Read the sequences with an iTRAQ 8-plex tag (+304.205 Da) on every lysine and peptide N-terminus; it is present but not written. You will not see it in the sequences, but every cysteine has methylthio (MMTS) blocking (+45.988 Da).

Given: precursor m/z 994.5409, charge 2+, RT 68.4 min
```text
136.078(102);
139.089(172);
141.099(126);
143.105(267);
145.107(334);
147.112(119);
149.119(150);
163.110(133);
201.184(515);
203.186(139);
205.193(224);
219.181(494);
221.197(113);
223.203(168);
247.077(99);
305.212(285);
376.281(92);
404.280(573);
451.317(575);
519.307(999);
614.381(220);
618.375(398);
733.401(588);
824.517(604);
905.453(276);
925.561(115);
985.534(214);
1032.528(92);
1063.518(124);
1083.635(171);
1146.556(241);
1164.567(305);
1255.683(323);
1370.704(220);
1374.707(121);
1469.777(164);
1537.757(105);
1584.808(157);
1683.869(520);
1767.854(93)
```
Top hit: VDVN[+0.9840]GDSATPLYK
Certainty: 99%
Elemental formula: C74[13C]14H142N20[15N]2O29
Monoisotopic mass: 1987.0723 Da
Intensity explained: 64%
Bonds covered: 9 of 12
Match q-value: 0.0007
Protein: Glutathione peroxidase (Lalb_Chr16g0377111, A0A6A4PBW3)
Residues: 104-116
Matched peaks:
```text
136.078(102) = ?;
139.089(172) = ?;
141.099(126) = ?;
143.105(267) = ?;
145.107(334) = ?;
147.112(119) = ?;
149.119(150) = ?;
163.110(133) = ?;
201.184(515) = ?;
203.186(139) = ?;
205.193(224) = ?;
219.181(494) = ?;
221.197(113) = ?;
223.203(168) = ?;
247.077(99) = ?;
305.212(285) = whole tag;
376.281(92) = a1;
404.280(573) = b1;
451.317(575) = y1;
519.307(999) = b2;
614.381(220) = y2;
618.375(398) = b3;
733.401(588) = b4;
824.517(604) = y4;
905.453(276) = b6;
925.561(115) = y5;
985.534(214) = precursor-18^2+;
1032.528(92) = ?;
1063.518(124) = b8;
1083.635(171) = y7;
1146.556(241) = b9-18;
1164.567(305) = b9;
1255.683(323) = y9;
1370.704(220) = y10;
1374.707(121) = b11;
1469.777(164) = y11;
1537.757(105) = b12;
1584.808(157) = y12;
1683.869(520) = ?;
1767.854(93) = ?
```

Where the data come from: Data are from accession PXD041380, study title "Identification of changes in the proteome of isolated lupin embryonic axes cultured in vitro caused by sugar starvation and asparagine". Species listed for the study: Lupinus albus and Lupinus mutabilis. Protease for the digest: trypsin. Instrument of acquisition: Q Exactive.